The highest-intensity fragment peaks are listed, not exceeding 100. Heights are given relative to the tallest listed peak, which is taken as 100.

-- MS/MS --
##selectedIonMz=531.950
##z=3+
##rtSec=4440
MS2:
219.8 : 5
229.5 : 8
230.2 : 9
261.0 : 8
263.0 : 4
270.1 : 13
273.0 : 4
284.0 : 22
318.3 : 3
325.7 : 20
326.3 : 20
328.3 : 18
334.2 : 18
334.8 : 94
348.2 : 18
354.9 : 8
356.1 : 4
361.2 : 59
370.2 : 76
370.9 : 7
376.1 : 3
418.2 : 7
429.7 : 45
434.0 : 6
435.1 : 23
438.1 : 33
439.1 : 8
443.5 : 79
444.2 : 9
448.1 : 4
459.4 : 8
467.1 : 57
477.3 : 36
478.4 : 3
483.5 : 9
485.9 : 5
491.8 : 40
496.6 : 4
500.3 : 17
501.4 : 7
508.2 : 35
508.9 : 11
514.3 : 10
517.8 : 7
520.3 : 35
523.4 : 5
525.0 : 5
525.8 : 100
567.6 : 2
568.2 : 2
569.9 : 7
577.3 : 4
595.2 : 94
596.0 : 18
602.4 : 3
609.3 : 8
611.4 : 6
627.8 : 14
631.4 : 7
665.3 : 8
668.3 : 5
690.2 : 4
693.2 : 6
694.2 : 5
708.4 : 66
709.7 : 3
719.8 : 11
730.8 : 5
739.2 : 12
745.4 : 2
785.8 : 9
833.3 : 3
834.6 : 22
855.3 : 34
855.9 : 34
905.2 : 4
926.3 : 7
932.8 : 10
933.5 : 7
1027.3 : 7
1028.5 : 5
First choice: (tmt)-AHETAFLSWFR, 99%
Modified residues: a TMT 6/10/11-plex tag on the N-terminus; Chemical formula: C73[13C]4H109N18[15N]O18; Monoisotopic mass: 1592.8303 Da; Intensity explained: 54%; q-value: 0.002; Neutral mass: 1592.828 Da; Residues the ladder does not order: A1-H2, W9-R11
Fragment ions:
ion	m/z
b(3)²⁺	284.0
b(4)²⁺	334.8
y(5)²⁺	354.9
b(5)-H2O²⁺	361.2
b(5)²⁺	370.2
b(2)	438.1
b(2) iso1	439.1
b(6)²⁺	443.5
b(7)²⁺	500.3
y(3)	508.2
y(8)²⁺	514.3
precursor-H2O³⁺	525.8
y(4)-H2O	577.3
y(4)	595.2
b(9)-H2O²⁺	627.8
b(4)	668.3
y(5)	708.4
b(5)	739.2
y(6)	855.3
y(7)	926.3
y(8)	1027.3
y(8) iso1	1028.5

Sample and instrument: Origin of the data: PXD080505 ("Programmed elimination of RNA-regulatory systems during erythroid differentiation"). Species listed for the study: Homo sapiens and Mus musculus. Experimental condition: material: sorted blood reticulocytes; method: TMT multiplexed, SPS-MS3 with FAIMS; fraction: BPRP fraction 04. Digestion enzyme: trypsin. The spectra were recorded with CID fragmentation. Fragment masses are of low resolution, good to about 0.5 m/z.